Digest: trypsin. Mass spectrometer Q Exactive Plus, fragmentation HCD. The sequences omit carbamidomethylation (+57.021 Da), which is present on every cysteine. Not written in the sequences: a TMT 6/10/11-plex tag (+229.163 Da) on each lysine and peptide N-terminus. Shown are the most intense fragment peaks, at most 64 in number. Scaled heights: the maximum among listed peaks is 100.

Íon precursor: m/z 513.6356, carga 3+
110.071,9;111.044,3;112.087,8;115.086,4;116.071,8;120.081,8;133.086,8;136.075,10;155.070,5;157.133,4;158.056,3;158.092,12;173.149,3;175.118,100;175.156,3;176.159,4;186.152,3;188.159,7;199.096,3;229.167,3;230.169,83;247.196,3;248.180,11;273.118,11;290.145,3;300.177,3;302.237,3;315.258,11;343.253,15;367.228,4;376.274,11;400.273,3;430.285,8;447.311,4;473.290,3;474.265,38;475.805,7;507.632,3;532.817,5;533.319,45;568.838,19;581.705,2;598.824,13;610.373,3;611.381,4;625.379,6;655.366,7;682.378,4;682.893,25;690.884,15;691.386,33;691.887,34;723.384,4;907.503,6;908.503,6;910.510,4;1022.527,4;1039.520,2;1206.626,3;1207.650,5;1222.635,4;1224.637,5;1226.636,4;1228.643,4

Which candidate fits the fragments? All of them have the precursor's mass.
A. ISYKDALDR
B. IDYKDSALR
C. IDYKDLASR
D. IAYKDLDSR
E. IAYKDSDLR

A
The matched b and y ions number 11 for A, 4 for B, 4 for C, 4 for D and 5 for E.

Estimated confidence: 99%
Peaks accounted for: 112.087 imm. R-NH3 | 136.075 imm. Y | 158.092 y1-NH3 | 175.118 y1 | 230.169 tag ion | 273.118 y2-NH3 | 290.145 y2 | 315.258 a1 | 343.253 b1 | 430.285 b2 | 473.290 internal-KD | 474.265 y4 | 475.805 b4++ | 507.632 precursor-H2O+++ | 533.319 b5++ | 568.838 b6++ | 598.824 y8++ | 625.379 b7++ | 682.893 b8++ | 723.384 internal-SYKD